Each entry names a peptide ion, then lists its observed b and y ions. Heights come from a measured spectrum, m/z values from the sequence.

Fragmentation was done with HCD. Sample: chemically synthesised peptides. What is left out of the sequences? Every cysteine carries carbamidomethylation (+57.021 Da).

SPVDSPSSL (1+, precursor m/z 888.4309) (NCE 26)
185.092: I = 0.110 "b2"
219.134: I = 0.020 "y2"
284.160: I = 0.090 "b3"
306.166: I = 0.030 "y3"
399.187: I = 0.230 "b4"
403.219: I = 1.000 "y4"
486.219: I = 0.880 "b5"
490.251: I = 0.340 "y5"
583.272: I = 0.070 "b6"
605.278: I = 0.140 "y6"
670.304: I = 0.140 "b7"
704.346: I = 0.030 "y7"
757.336: I = 0.170 "b8"
801.399: I = 0.070 "y8"

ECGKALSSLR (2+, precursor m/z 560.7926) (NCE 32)
175.119: I = 0.160 "y1"
288.203: I = 0.020 "y2"
290.081: I = 0.130 "b2"
347.102: I = 0.010 "b3"
375.235: I = 0.090 "y3"
387.745: I = 0.070 "y7^2"
416.256: I = 0.120 "y8^2"
462.267: I = 0.390 "y4"
496.271: I = 0.430 "y9^2"
546.234: I = 0.050 "b5"
575.351: I = 0.500 "y5"
646.388: I = 1.000 "y6"
774.483: I = 0.130 "y7"
831.505: I = 0.610 "y8"

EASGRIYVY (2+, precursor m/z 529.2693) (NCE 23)
182.081: I = 1.000 "y1"
201.087: I = 0.090 "b2"
281.150: I = 0.290 "y2"
389.198: I = 0.060 "b7^2"
429.229: I = 0.020 "y7^2"
438.732: I = 0.160 "b8^2"
444.213: I = 0.030 "y3"
501.242: I = 0.010 "b5"
614.326: I = 0.040 "b6"
770.420: I = 0.050 "y6"
777.389: I = 0.210 "b7"
857.452: I = 0.240 "y7"
876.457: I = 0.380 "b8"
928.489: I = 0.020 "y8"

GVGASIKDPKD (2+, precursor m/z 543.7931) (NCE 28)
157.097: I = 0.050 "b2"
214.119: I = 0.040 "b3"
262.140: I = 0.050 "y2"
285.156: I = 0.040 "b4"
359.193: I = 1.000 "y3"
372.188: I = 0.020 "b5"
465.748: I = 0.070 "y9^2"
474.219: I = 0.010 "y4"
477.274: I = 0.030 "b10^2"
485.272: I = 0.020 "b6"
515.282: I = 0.010 "y10^2"
602.314: I = 0.030 "y5"
613.367: I = 0.010 "b7"
715.398: I = 0.030 "y6"
728.394: I = 0.850 "b8"
802.430: I = 0.070 "y7"
930.489: I = 0.080 "y9"

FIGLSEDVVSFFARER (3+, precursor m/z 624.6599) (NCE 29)
261.160: I = 0.070 "b2"
318.181: I = 0.050 "b3"
555.806: I = 0.040 "y9^2"
613.320: I = 0.020 "y10^2"
677.841: I = 0.030 "y11^2"
721.357: I = 0.170 "y12^2"
777.899: I = 0.050 "y13^2"
806.410: I = 1.000 "y14^2"
862.952: I = 0.050 "y15^2"

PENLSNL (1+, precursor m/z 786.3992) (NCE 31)
227.103: I = 0.350 "b2"
333.177: I = 0.060 "y3"
341.146: I = 1.000 "b3"
454.230: I = 0.320 "b4"
541.262: I = 0.110 "b5"
655.305: I = 0.070 "b6"

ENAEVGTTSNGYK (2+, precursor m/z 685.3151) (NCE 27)
147.113: I = 0.020 "y1"
244.093: I = 0.140 "b2"
315.130: I = 0.120 "b3"
367.198: I = 0.020 "y3"
444.173: I = 0.130 "b4"
481.241: I = 0.030 "y4"
543.241: I = 0.040 "b5"
568.273: I = 0.060 "y5"
669.320: I = 0.110 "y6"
770.368: I = 0.140 "y7"
827.389: I = 1.000 "y8"
926.458: I = 0.480 "y9"
1055.500: I = 0.160 "y10"
1126.537: I = 0.150 "y11"

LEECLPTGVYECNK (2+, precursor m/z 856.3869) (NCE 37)
147.113: I = 0.060 "y1"
243.134: I = 1.000 "b2"
261.156: I = 0.180 "y2"
372.177: I = 0.290 "b3"
421.186: I = 0.550 "y3"
532.207: I = 0.260 "b4"
534.245: I = 0.040 "y9^2"
550.229: I = 0.330 "y4"
713.292: I = 0.510 "y5"
812.361: I = 0.080 "y6"
869.382: I = 0.240 "y7"
970.430: I = 0.160 "y8"
1067.483: I = 0.790 "y9"
1180.567: I = 0.080 "y10"
1340.597: I = 0.020 "y11"

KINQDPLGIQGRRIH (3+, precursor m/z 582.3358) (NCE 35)
156.077: I = 0.520 "y1"
242.186: I = 0.040 "b2"
269.161: I = 0.050 "y2"
356.229: I = 0.010 "b3"
440.267: I = 0.010 "y7^2"
468.778: I = 0.020 "y8^2"
484.288: I = 0.010 "b4"
525.320: I = 0.010 "y9^2"
573.846: I = 1.000 "y10^2"
599.315: I = 0.080 "b5"
631.360: I = 0.060 "y11^2"
695.389: I = 0.060 "y12^2"
696.367: I = 0.020 "b6"
752.411: I = 0.480 "y13^2"
808.953: I = 0.200 "y14^2"
809.452: I = 0.170 "b7"

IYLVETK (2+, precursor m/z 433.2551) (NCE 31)
147.113: I = 0.110 "y1"
248.160: I = 0.670 "y2"
277.155: I = 0.470 "b2"
377.203: I = 0.310 "y3"
390.239: I = 0.030 "b3"
476.271: I = 0.400 "y4"
589.356: I = 1.000 "y5"
752.419: I = 0.610 "y6"

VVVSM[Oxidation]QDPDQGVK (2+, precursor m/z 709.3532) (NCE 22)
147.113: I = 0.100 "y1"
199.144: I = 0.367 "b2"
298.213: I = 0.167 "b3"
303.203: I = 0.100 "y3"
385.245: I = 0.067 "b4"
431.261: I = 0.067 "y4"
517.235: I = 0.100 "y9^2"
532.280: I = 0.067 "b5"
560.751: I = 0.300 "y10^2"
610.285: I = 1.000 "y11^2"
643.341: I = 0.333 "y6"
659.819: I = 0.100 "y12^2"
660.339: I = 0.100 "b6"
758.368: I = 0.167 "y7"
775.365: I = 0.167 "b7"
886.427: I = 0.200 "y8"
987.445: I = 0.033 "b9"
1033.462: I = 0.133 "y9"
1115.504: I = 0.033 "b10"
1120.494: I = 0.500 "y10"
1219.562: I = 0.267 "y11"
1271.594: I = 0.100 "b12"

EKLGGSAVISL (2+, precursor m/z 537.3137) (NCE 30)
132.102: I = 0.280 "y1"
219.134: I = 1.000 "y2"
258.145: I = 0.030 "b2"
322.174: I = 0.010 "b7^2"
332.218: I = 0.080 "y3"
371.229: I = 0.060 "b3"
371.708: I = 0.050 "b8^2"
428.250: I = 0.030 "b4"
471.766: I = 0.040 "b10^2"
485.272: I = 0.100 "b5"
572.304: I = 0.030 "b6"
643.341: I = 0.100 "b7"
742.409: I = 0.380 "b8"
855.493: I = 0.230 "b9"
942.525: I = 0.060 "b10"